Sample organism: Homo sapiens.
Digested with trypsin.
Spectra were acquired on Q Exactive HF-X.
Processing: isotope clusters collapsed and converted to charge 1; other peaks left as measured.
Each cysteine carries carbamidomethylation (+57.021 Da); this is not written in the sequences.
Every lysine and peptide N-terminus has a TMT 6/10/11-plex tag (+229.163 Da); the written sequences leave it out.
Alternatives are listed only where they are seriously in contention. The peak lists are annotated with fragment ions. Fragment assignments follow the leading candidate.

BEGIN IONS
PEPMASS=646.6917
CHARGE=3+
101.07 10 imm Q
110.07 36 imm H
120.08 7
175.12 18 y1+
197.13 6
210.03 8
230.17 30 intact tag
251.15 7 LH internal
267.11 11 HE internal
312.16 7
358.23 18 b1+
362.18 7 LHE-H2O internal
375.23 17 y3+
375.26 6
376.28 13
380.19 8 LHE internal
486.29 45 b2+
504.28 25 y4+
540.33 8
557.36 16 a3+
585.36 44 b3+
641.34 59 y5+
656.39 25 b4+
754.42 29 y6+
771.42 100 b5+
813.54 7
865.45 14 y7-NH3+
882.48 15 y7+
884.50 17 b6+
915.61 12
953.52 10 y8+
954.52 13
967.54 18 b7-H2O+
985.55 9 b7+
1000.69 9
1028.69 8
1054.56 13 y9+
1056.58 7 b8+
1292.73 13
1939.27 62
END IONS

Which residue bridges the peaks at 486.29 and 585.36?
That is a gap of 99.07, so it matches valine (V) (residue mass 99.07).

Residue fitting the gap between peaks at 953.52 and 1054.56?
They sit 101.04 apart, and that matches threonine (T) (residue mass 101.05).

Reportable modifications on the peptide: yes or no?
Nope.

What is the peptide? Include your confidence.
QQVADLTAQLHELSR
Confidence in the match: 99%

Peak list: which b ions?
b1, b2, b3, b4, b5, b6, b7 and b8.